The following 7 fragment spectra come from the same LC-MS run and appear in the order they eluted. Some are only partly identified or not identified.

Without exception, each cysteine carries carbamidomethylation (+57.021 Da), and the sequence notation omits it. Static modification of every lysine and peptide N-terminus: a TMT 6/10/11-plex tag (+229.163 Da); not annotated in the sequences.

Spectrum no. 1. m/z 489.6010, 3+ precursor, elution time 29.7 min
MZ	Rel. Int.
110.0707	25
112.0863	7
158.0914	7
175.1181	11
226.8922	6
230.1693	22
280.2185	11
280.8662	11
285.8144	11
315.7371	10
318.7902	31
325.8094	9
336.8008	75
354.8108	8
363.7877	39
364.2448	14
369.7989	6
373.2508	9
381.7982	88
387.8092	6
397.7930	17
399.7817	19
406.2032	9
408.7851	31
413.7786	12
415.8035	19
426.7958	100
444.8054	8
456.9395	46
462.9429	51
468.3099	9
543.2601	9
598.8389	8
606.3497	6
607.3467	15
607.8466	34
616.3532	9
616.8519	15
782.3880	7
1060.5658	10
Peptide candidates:
* KAS(ph)VHSSGR - 0.99
Monoisotopic mass: 1465.7808 Da
Error: +0.2 ppm
Intensity explained: 20%
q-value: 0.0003
Ions assigned: 175.12 is y1; 406.20 is y4; 543.26 is y5; 158.09 is y1-17; 782.39 is y8-98; 364.24 is b3-98(2+); 413.78 is b4-98(2+); 456.94 is precursor-98(3+); 110.07 is Imm-H; 112.09 is Imm-R-17; 230.17 is intact tag

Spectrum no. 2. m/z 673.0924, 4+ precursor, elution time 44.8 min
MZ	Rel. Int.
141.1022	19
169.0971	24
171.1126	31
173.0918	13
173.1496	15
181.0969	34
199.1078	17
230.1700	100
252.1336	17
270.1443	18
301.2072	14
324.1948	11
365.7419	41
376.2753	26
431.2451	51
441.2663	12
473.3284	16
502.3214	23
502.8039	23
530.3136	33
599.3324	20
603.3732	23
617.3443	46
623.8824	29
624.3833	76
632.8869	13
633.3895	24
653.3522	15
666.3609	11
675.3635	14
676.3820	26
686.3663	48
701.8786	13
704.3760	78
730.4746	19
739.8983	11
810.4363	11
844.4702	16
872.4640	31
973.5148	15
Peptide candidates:
* SNVSSPATPTASSSSSTT(ph)PTRK - 0.20
* SNVSSPATPTASS(ph)SSSTTPTRK - 0.15
* SNVSSPATPTASSS(ph)SSTTPTRK - 0.15
* SNVSSPATPTASSSS(ph)STTPTRK - 0.10
Localization is not certain.
Ions assigned under the best match: 376.28 is y1; 730.47 is y4; 365.74 is y4(2+); 431.25 is b2; 530.31 is b3; 617.34 is b4; 704.38 is b5; 872.46 is b7; 973.51 is b8; 675.36 is y11-98(2+); 599.33 is b4-18; 686.37 is b5-18; 502.32 is a3; 676.38 is a5; 844.47 is a7; 141.10 is int PA-28; 169.10 is int PA; 171.11 is int TP-28; 173.09 is int AT; 181.10 is int TP-18; 199.11 is int TP; 252.13 is int PAT-18; 270.14 is int PAT; 230.17 is intact tag

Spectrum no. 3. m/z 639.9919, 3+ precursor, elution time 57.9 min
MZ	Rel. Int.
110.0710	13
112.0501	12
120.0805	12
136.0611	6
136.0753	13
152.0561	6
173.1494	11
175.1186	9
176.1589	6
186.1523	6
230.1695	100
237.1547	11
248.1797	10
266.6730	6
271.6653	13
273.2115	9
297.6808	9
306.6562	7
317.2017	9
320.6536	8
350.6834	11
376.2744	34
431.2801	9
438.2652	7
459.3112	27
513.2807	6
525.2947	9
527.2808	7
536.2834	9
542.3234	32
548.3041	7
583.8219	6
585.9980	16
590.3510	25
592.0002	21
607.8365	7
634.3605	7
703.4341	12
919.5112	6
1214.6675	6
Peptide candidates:
* SRS(ph)PPTSELMM(ox)K - 0.50
* SRS(ph)PPTSELM(ox)MK - 0.50
Localization is not certain.
Ions assigned under the best match: 376.27 is y1; 317.20 is b1; 237.15 is b2(2+); 320.65 is b3(2+); 459.31 is y2-64; 590.35 is y3-64; 703.43 is y4-64; 919.51 is y6-64; 1214.67 is y9-64; 542.32 is b3-98; 271.67 is b3-98(2+); 527.28 is b8-98(2+); 583.82 is b9-98(2+); 230.17 is intact tag

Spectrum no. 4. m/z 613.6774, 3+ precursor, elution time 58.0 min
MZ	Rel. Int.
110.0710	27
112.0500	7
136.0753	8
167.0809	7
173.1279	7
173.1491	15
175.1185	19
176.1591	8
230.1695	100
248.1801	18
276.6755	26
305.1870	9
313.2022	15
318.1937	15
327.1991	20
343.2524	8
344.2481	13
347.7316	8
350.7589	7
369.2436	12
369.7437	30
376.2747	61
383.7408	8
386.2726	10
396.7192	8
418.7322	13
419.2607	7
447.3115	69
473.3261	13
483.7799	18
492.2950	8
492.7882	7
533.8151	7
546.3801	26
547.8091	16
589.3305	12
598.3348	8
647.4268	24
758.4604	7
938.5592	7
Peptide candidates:
* RPS(ph)TIAEQTVAK - 0.90
* RPST(ph)IAEQTVAK - 0.05
Localization is not certain.
Monoisotopic mass: 1838.0069 Da
Error: +1.9 ppm
Intensity explained: 56%
Ions assigned under the best match: 376.27 is y1; 447.31 is y2; 546.38 is y3; 647.43 is y4; 386.27 is b1; 758.46 is y5-17; 276.68 is b3-98(2+); 327.20 is b4-98(2+); 383.74 is b5-98(2+); 419.26 is b6-98(2+); 483.78 is b7-98(2+); 547.81 is b8-98(2+); 598.33 is b9-98(2+); 230.17 is intact tag

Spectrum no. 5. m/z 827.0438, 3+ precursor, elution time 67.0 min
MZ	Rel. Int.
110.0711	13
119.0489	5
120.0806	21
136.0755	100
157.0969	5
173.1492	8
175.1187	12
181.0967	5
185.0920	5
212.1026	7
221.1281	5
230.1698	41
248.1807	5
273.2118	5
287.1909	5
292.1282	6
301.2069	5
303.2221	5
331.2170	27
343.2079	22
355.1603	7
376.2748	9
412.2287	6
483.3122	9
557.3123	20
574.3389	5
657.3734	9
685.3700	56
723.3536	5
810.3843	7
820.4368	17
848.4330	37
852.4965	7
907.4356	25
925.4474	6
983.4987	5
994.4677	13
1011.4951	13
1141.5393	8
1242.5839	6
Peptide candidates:
* TPEQYYQTFSPSSSHS(ph)PAR - 0.95
Monoisotopic mass: 2478.1056 Da
Error: +1.6 ppm
Intensity explained: 85%
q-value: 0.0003
Ions assigned: 175.12 is y1; 343.21 is y3; 331.22 is b1; 557.31 is b3; 685.37 is b4; 848.43 is b5; 1011.50 is b6; 412.23 is y4-98; 723.35 is y7-98; 810.38 is y8-98; 907.44 is y9-98; 1141.54 is y11-98; 1242.58 is y12-98; 994.47 is b6-17; 303.22 is a1; 657.37 is a4; 820.44 is a5; 983.50 is a6; 157.10 is int SP-28; 185.09 is int SP; 292.13 is int QY; 355.16 is int PEQ; 110.07 is Imm-H; 120.08 is Imm-F; 136.08 is Imm-Y; 230.17 is intact tag

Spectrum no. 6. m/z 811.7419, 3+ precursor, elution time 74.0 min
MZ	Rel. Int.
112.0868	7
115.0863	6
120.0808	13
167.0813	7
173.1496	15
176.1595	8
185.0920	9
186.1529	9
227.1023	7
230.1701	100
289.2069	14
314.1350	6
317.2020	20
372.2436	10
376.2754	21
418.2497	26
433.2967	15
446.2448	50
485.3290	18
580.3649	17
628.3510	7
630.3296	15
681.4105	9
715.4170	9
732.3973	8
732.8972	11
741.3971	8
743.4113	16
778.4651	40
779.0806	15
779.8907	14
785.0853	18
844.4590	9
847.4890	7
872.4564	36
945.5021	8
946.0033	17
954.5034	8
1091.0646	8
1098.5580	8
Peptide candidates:
* SEPSLEPESFRS(ph)PTFGK - 0.95
Monoisotopic mass: 2432.2031 Da
Error: +0.3 ppm
Intensity explained: 80%
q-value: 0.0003
Ions assigned: 376.28 is y1; 433.30 is y2; 580.36 is y3; 681.41 is y4; 778.47 is y5; 317.20 is b1; 446.24 is b2; 630.33 is b4; 743.41 is b5; 872.46 is b6; 1098.56 is b8; 847.49 is y6-98; 732.40 is y11-98(2+); 945.50 is y15-98(2+); 289.21 is a1; 418.25 is a2; 715.42 is a5; 844.46 is a6; 779.08 is precursor-98(3+); 167.08 is int PS-18; 185.09 is int PS; 227.10 is int EP; 314.14 is int EPS; 112.09 is Imm-R-17; 120.08 is Imm-F; 230.17 is intact tag; 732.90 is y11-98(2+)+i; 946.00 is y15-98(2+)+i

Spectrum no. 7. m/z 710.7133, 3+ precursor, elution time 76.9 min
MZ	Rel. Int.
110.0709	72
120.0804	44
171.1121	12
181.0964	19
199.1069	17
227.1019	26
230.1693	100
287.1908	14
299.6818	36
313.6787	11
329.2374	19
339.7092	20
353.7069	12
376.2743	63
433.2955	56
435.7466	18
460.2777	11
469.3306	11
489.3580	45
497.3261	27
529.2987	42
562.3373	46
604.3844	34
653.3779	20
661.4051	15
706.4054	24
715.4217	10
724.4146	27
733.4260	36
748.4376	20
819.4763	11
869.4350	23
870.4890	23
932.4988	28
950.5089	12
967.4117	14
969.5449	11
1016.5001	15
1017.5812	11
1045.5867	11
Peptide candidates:
* GPLSS(ph)APEIVHEDLK - 0.55
* GPLS(ph)SAPEIVHEDLK - 0.45
Localization is not certain.
Ions assigned under the best match: 376.27 is y1; 489.36 is y2; 604.38 is y3; 733.43 is y4; 870.49 is y5; 435.75 is y5(2+); 969.54 is y6; 287.19 is b1; 497.33 is b3; 715.42 is y4-18; 653.38 is b5-98; 724.41 is b6-98; 950.51 is b8-98; 469.33 is a3; 110.07 is Imm-H; 230.17 is intact tag

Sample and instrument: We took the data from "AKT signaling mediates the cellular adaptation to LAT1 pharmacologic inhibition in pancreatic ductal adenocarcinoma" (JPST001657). The sample analysed here came from Homo sapiens. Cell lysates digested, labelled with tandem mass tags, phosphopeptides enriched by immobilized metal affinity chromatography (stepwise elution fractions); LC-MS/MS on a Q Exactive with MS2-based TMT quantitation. The protease here was trypsin. The measurements were made on Q Exactive.